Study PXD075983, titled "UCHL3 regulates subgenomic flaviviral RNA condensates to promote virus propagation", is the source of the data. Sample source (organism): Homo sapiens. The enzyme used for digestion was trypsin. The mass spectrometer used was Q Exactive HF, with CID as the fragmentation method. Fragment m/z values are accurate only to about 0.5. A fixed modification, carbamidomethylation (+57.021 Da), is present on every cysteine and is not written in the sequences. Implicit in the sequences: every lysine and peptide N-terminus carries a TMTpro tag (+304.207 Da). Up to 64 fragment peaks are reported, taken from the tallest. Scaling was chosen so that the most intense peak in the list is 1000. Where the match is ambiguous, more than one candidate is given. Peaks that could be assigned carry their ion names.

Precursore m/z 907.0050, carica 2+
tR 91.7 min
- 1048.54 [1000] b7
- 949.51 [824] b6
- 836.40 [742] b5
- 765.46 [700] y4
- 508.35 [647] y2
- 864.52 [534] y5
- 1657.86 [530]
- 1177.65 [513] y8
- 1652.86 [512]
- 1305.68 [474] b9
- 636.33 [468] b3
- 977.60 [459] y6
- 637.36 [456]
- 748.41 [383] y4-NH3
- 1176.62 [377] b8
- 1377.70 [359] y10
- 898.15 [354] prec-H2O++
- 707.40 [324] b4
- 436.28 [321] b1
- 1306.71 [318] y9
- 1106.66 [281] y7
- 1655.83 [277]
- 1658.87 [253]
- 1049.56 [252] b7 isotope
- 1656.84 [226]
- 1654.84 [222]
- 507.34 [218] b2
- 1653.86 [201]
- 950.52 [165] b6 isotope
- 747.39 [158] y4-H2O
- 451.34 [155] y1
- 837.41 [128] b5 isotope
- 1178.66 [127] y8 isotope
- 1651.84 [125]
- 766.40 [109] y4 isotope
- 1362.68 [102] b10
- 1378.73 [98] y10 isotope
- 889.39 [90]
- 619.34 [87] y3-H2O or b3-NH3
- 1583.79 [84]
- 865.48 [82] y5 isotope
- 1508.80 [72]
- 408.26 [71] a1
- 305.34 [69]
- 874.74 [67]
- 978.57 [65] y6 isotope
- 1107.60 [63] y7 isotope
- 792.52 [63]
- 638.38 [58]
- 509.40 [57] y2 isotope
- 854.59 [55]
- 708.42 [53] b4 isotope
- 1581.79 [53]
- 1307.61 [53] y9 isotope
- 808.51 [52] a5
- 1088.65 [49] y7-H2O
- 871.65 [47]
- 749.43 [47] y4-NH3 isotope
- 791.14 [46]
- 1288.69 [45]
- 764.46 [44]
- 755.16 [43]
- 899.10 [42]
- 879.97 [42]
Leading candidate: MAEAELVQEGK, high, 99%
Theoretical neutral mass: 1811.9948 Da | Matched intensity: 75% | From protein: Caspase-14 (CASP14, P31944)